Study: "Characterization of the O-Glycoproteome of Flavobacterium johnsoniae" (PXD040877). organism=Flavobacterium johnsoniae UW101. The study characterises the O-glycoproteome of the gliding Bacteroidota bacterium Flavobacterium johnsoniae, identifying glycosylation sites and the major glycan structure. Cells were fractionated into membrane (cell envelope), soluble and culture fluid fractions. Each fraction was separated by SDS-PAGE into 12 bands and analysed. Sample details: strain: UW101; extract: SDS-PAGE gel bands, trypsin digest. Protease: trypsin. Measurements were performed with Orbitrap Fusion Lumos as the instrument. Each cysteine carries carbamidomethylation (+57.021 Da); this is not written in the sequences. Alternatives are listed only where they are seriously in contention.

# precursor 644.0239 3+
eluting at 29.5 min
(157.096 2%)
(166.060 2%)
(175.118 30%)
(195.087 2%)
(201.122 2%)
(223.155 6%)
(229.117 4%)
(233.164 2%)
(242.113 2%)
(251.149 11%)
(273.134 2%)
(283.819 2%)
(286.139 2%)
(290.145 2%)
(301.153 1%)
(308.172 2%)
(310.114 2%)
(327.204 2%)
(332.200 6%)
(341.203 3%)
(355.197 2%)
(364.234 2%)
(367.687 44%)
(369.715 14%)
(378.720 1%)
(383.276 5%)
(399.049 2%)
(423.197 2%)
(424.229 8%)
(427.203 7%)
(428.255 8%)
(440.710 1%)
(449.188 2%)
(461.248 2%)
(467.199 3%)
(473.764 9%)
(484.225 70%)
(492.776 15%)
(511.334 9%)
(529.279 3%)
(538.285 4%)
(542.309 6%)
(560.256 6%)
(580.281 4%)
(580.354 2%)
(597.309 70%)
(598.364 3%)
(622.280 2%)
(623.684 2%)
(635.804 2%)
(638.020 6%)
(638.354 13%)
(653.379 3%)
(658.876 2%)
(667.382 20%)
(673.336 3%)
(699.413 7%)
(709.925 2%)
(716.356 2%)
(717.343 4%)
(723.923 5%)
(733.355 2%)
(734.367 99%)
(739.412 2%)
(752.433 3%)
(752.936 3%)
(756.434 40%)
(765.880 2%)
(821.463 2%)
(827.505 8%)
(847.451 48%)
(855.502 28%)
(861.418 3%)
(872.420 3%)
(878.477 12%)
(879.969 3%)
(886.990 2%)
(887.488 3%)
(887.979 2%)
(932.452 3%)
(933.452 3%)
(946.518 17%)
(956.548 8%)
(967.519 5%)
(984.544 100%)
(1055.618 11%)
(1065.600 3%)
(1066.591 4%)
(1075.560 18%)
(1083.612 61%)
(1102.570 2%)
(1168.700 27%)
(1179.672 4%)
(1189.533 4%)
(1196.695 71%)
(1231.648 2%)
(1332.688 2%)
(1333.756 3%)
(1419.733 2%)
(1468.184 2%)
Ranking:
* RIIQSTGVEVIHLGHDR | confident, 99%
PTMs: none; Chemical formula: C83H140N28O25; Theoretical neutral mass: 1929.0544 Da; Bond coverage: 15 of 16; Observed mass: 1929.050 Da; Order not shown by the fragments: none
Fragment ions: 157.096 internal-GV, 175.118 y1, 195.087 internal-GH, 201.122 internal-VE-CO, 223.155 internal-IH-CO, 229.117 internal-VE, 251.149 internal-IH, 286.139 internal-GVE, 290.145 y2, 308.172 internal-HLG, 310.114 internal-GHD, 341.203 b6-H2O^2, 364.234 internal-IHL, 367.687 y6^2, 369.715 b7-H2O^2, 378.720 b7^2, 383.276 b3, 423.197 internal-LGHD, 424.229 y7^2, 427.203 y3, 428.255 b8^2, 467.199 y4-NH3, 473.764 y8^2, 484.225 y4, 492.776 b9^2, 511.334 b4, 529.279 y9-H2O^2, 538.285 y9^2, 542.309 b10^2, 580.281 y5-NH3, 580.354 b5-H2O, 597.309 y5, 598.364 b5, 638.020 prec-H2O^3, 638.354 prec-NH3^3, 667.382 b12^2, 699.413 b6, 716.356 y6-H2O, 717.343 y6-NH3, 723.923 b13^2, 734.367 y6, 739.412 b7-NH3, 752.433 b14^2, 752.936 b14^2 M+1, 756.434 b7, 765.880 y14-NH3^2, 827.505 a8, 847.451 y7, 855.502 b8, 878.477 b16^2, 887.488 y16^2, 946.518 y8, 956.548 a9, 967.519 b9-NH3, 984.544 b9, 1055.618 a10, 1065.600 b10-H2O, 1066.591 b10-NH3, 1075.560 y9, 1083.612 b10, 1168.700 a11, 1179.672 b11-NH3, 1196.695 b11, 1231.648 y11, 1332.688 y12, 1333.756 b12, 1419.733 y13